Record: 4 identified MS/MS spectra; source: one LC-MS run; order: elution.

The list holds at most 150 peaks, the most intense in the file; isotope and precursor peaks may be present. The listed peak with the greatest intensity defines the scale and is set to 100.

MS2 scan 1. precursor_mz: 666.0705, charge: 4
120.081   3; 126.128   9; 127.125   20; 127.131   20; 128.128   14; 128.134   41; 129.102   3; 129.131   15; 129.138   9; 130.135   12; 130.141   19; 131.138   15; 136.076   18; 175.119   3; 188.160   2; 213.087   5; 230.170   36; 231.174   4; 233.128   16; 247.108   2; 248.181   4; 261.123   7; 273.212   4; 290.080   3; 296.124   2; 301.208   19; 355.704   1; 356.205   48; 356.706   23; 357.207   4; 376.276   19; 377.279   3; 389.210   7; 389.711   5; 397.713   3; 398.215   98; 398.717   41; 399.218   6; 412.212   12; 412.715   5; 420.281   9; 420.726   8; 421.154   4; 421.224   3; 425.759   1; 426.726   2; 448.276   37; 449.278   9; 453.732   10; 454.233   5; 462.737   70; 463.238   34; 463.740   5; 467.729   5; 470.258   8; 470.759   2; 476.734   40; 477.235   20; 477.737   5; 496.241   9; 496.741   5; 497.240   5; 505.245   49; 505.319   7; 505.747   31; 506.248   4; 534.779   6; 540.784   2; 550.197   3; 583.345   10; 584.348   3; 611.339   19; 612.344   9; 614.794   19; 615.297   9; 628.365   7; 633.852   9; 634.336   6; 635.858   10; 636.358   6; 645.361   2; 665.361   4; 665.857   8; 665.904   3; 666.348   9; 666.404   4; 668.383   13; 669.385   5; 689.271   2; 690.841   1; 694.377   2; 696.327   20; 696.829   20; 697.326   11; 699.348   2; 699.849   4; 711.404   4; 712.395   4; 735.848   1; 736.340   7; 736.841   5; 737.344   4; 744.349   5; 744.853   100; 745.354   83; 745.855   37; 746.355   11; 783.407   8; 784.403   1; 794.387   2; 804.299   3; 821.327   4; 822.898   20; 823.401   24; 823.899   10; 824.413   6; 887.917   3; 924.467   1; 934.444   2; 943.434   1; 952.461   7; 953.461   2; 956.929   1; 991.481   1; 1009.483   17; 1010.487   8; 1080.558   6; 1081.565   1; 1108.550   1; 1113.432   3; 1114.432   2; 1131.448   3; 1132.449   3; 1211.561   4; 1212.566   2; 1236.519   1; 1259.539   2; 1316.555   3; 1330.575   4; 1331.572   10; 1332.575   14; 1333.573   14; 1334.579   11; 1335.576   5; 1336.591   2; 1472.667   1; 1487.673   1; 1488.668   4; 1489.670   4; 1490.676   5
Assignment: [TMT6plex]-AFYM[Oxidation]EEGVPYC[Carbamidomethyl]ERDYEK[TMT6plex] picked at isotope +1
Assignment confidence: 0.90
Other candidates: n/a
Intensity explained: 51%
Protein: PDZ and LIM domain protein 7 (PDLIM7, Q9NR12)
Taxon: Homo sapiens
Residues whose order the peaks leave open: M4-E6
Explained peaks: y9++ at 744.853, y9++ iso1 at 745.354, reporter ion at 128.134, y9++ iso2 at 745.855, b2 at 448.276, whole tag at 230.170, y11++ iso1 at 823.401, y8++ iso1 at 696.829, y11++ at 822.898, reporter ion at 127.131, y8++ at 696.327, reporter ion at 127.125, b1 at 301.208, y7++ at 614.794, b3 at 611.339, y1 at 376.276, reporter ion at 130.141, immonium Y at 136.076, b7-CH4SO at 1009.483, reporter ion at 131.138, reporter ion at 129.131, reporter ion at 128.128, y3 at 668.383, reporter ion at 130.135, y8++ iso2 at 697.326, y9++ iso3 at 746.355, a3 at 583.345, y11++ iso2 at 823.899, y7++ iso1 at 615.297, reporter ion at 129.138, a2 at 420.281, b2 iso1 at 449.278, reporter ion at 126.128, b3 iso1 at 612.344, b7-CH4SO iso1 at 1010.487, y5++ at 470.258, y4 at 783.407, y9-NH3++ at 736.340, y2 at 505.319, b6-CH4SO at 952.461, y6++ at 534.779, y9-NH3++ iso1 at 736.841, y3 iso1 at 669.385, a1 at 273.212, PYC[Carbamidomethyl]ERD internal at 821.327, PYC[Carbamidomethyl] internal at 421.154, y7-NH3 at 1211.561, y9-NH3++ iso2 at 737.344, whole tag iso1 at 231.174, immonium F at 120.081, a3 iso1 at 584.348, y1 iso1 at 377.279, PYC[Carbamidomethyl]E internal at 550.197, y5++ iso1 at 470.759, b4-CH4SO at 694.377, y7-NH3 iso1 at 1212.566, y10++ at 794.387, b6-CH4SO iso1 at 953.461, y9-H2O++ at 735.848, y13-NH3++ at 943.434, b8-CH4SO at 1108.550

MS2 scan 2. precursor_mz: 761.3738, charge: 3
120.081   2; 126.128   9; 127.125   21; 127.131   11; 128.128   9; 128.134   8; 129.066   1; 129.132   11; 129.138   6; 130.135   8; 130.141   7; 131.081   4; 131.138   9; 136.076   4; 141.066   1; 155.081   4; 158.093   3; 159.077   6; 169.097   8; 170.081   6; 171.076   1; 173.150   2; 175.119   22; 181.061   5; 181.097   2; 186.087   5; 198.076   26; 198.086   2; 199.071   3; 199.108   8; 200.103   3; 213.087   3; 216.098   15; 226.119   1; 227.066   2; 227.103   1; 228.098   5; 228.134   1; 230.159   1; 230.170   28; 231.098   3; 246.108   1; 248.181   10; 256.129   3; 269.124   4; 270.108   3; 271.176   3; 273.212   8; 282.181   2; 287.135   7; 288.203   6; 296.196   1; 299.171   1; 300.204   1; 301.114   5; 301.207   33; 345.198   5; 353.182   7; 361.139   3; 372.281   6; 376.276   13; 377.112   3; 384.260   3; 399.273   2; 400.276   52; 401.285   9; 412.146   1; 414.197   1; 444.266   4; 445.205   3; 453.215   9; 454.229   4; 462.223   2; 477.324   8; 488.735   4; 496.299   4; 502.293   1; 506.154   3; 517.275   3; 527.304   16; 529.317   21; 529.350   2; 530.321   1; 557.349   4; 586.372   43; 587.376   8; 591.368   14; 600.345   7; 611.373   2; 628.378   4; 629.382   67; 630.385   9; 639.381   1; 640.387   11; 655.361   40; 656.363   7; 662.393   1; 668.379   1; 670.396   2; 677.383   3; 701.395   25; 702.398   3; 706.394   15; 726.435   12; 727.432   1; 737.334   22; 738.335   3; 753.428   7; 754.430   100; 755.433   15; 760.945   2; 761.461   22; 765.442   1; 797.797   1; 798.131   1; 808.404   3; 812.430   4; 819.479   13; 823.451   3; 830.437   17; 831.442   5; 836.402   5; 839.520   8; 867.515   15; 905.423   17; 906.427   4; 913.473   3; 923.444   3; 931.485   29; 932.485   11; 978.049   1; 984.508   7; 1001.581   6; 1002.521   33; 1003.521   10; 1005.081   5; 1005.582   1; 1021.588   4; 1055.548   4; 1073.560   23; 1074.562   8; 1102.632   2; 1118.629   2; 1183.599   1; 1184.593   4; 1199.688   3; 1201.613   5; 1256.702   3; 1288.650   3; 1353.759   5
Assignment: [TMT6plex]-AVEGC[Trioxidation]VSASQAATEDGQLLR
Assignment confidence: 0.90
Other candidates: n/a
Intensity explained: 52%
Protein: Talin-1 (TLN1, Q9Y490)
Taxon: Homo sapiens
Residues whose order the peaks leave open: G4-C5, S7-A8
Explained peaks: b2 at 400.276, y5 at 586.372, b1 at 301.207, y9 at 1002.521, y8 at 931.485, whole tag at 230.170, y6 at 701.395, y10 at 1073.560, y1 at 175.119, b5 at 737.334, b3 at 529.317, reporter ion at 127.125, b7-H2O at 905.423, y7 at 830.437, SQ internal at 216.098, reporter ion at 127.131, reporter ion at 129.132, y8 iso1 at 932.485, y9 iso1 at 1003.521, reporter ion at 131.138, y3 at 401.285, reporter ion at 126.128, reporter ion at 128.128, y10 iso1 at 1074.562, a1 at 273.212, reporter ion at 128.134, y5 iso1 at 587.376, reporter ion at 130.135, reporter ion at 130.141, y9-H2O at 984.508, ASQ internal at 287.135, y2 at 288.203, SA internal at 159.077, reporter ion at 129.138, a2 at 372.281, SAS-H2O internal at 228.098, b6 at 836.402, y7 iso1 at 831.442, y11 at 1201.613, DGQ internal at 301.114, GQ internal at 186.087, y11-NH3 at 1184.593, b7-H2O iso1 at 906.427, y7-H2O at 812.430, y10-H2O at 1055.548, ASQ-H2O internal at 269.124, SA-CO internal at 131.081, b5 iso1 at 738.335, y2-NH3 at 271.176, y1-NH3 at 158.093, a6 at 808.404, y6 iso1 at 702.398, y12 at 1288.650, y8-H2O at 913.473, TE-H2O internal at 213.087, QA internal at 200.103, y3-NH3 at 384.260, TE internal at 231.098, y4 at 529.350, SQ-H2O internal at 198.086, GQL internal at 299.171, SA-H2O internal at 141.066, y11-H2O at 1183.599, DGQL internal at 414.197, b3 iso1 at 530.321, SAS internal at 246.108

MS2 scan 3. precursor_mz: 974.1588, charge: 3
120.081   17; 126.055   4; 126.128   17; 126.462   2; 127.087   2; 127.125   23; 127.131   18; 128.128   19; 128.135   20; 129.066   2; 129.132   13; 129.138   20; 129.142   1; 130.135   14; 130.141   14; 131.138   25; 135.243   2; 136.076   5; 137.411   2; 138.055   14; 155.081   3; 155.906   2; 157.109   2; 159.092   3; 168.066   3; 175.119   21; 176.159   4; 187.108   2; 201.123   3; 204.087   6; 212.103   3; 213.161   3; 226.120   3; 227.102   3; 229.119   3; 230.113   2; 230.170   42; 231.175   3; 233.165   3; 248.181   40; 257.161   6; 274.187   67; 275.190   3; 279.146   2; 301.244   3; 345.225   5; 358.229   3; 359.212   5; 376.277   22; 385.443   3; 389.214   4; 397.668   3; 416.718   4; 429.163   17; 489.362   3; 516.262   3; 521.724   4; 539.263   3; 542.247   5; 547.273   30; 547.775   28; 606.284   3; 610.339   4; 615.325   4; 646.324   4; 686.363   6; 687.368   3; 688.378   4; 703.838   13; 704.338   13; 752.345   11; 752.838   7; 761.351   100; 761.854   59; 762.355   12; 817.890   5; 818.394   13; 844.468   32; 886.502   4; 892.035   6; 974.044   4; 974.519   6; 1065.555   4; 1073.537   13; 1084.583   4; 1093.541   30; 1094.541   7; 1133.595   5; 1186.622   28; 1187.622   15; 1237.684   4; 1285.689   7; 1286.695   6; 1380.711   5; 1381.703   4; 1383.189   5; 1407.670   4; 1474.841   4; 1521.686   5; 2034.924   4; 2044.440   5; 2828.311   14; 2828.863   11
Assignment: [TMT6plex]-RNC[Carbamidomethyl]ATFNPTDDLVLNDGVLWDVR picked at isotope +1
Assignment confidence: 0.99
Other candidates: n/a
Intensity explained: 75%
Protein: DDB1- and CUL4-associated factor 1 (DCAF1, Q9Y4B6)
Taxon: Homo sapiens
Residues whose order the peaks leave open: R1-T5, F6-N7, P8-T9, N15-D16, G17-V18, L19-W20
Explained peaks: b11++ at 761.351, y2 at 274.187, b11++ iso1 at 761.854, whole tag at 230.170, y7 at 844.468, b7++ at 547.273, b7 at 1093.541, y10 at 1186.622, b7++ iso1 at 547.775, reporter ion at 131.138, reporter ion at 127.125, y1 at 175.119, reporter ion at 128.135, reporter ion at 129.138, reporter ion at 128.128, reporter ion at 127.131, PTDD internal at 429.163, immonium F at 120.081, reporter ion at 126.128, y10 iso1 at 1187.622, reporter ion at 130.141, reporter ion at 130.135, reporter ion at 129.132, b10++ at 703.838, y9 at 1073.537, b12++ iso1 at 818.394, b10++ iso1 at 704.338, b11++ iso2 at 762.355, b11-H2O++ at 752.345, y11 at 1285.689, b7 iso1 at 1094.541, y11 iso1 at 1286.695, y2-NH3 at 257.161, b11 at 1521.686, b12++ at 817.890, PTDDL internal at 542.247, b5++ at 416.718, y3 at 389.214, b9++ at 646.324, y5 at 688.378, y2 iso1 at 275.190, whole tag iso1 at 231.175, LV internal at 213.161, immonium W at 159.092, DL internal at 229.119, DL-CO internal at 201.123, NP internal at 212.103, y4-H2O++ at 279.146, y1-H2O at 157.109, reporter ion at 129.142

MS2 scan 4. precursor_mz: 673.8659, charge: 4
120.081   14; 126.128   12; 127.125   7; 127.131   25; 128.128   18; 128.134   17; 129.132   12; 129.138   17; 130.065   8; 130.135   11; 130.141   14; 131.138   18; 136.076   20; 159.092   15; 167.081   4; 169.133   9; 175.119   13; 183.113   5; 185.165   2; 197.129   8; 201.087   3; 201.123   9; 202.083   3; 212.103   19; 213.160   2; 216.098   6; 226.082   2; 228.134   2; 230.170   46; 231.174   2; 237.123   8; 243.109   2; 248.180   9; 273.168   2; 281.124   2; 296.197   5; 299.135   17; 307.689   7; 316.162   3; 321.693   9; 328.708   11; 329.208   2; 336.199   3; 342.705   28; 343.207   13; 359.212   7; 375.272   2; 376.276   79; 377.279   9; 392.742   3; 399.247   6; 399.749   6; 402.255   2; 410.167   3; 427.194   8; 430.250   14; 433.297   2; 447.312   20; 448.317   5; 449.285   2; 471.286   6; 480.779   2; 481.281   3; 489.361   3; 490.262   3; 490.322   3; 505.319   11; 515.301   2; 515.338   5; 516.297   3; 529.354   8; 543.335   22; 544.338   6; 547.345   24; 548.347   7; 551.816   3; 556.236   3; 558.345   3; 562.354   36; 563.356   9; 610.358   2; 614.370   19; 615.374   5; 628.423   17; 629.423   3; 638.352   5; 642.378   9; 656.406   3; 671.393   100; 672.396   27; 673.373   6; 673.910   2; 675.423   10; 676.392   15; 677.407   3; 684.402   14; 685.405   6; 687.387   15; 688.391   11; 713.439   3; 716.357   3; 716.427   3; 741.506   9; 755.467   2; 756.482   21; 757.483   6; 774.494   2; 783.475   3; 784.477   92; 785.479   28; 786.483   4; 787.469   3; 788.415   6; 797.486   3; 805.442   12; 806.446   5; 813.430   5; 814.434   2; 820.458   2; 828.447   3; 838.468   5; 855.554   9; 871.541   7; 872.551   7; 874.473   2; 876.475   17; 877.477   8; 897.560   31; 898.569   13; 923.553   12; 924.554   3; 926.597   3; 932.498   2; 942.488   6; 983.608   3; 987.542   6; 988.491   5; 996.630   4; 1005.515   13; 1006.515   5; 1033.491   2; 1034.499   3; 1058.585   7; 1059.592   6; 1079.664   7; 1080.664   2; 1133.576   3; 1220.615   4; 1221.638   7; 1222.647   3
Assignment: [TMT6plex]-EALAGLLVTYPNSQEAENWK[TMT6plex] picked at isotope +1
Assignment confidence: 0.99
Other candidates: n/a
Intensity explained: 65%
Protein: Microtubule-actin cross-linking factor 1, isoforms 1/2/3/4/5 (MACF1, Q9UPN3)
Taxon: Homo sapiens
Residues whose order the peaks leave open: T9-Y10, P11-N12
Explained peaks: b5 at 671.393, b6 at 784.477, y1 at 376.276, whole tag at 230.170, y2 at 562.354, b7 at 897.560, b6 iso1 at 785.479, b5 iso1 at 672.396, reporter ion at 127.131, b3 at 543.335, a6 at 756.482, immonium Y at 136.076, PN internal at 212.103, b4 at 614.370, reporter ion at 131.138, reporter ion at 128.128, reporter ion at 129.138, y5 at 876.475, reporter ion at 128.134, PNS internal at 299.135, y3 at 676.392, immonium W at 159.092, reporter ion at 130.141, b2 at 430.250, y6 at 1005.515, b7 iso1 at 898.569, reporter ion at 129.132, reporter ion at 126.128, y4 at 805.442, reporter ion at 130.135, y2 iso1 at 563.356, y1 iso1 at 377.279, VT internal at 201.123, PNSQ internal at 427.194, y5 iso1 at 877.477, b1 at 359.212, reporter ion at 127.125, b9-H2O at 1079.664, y4-NH3 at 788.415, a6 iso1 at 757.483, b3 iso1 at 544.338, SQ internal at 216.098, VT-H2O internal at 183.113, y6 iso1 at 1006.515, b4 iso1 at 615.374, a3 at 515.338, y6-NH3 at 988.491, y4 iso1 at 806.446, b6 iso2 at 786.483, y8 at 1220.615, b8 at 996.630, EA internal at 201.087, y10++ at 716.357, PNSQE internal at 556.236, y7 at 1133.576, NS internal at 202.083, y2-NH3++ at 273.168, a2 at 402.255, PNS-H2O internal at 281.124, LV-CO internal at 185.165, LV internal at 213.160, whole tag iso1 at 231.174, b9-H2O iso1 at 1080.664

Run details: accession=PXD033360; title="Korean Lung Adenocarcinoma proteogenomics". Taxon: Homo sapiens. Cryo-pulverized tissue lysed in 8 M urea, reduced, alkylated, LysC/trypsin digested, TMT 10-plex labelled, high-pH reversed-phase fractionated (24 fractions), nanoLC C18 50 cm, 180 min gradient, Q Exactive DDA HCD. The sample: material: lung tissue; clinical group: never-smoker lung adenocarcinoma without EGFR or ALK alteration; extract: tryptic peptides, high-pH reversed-phase fraction, global proteome; fraction: 8. enzyme=trypsin. Note that the data were acquired on Q Exactive with HCD fragmentation.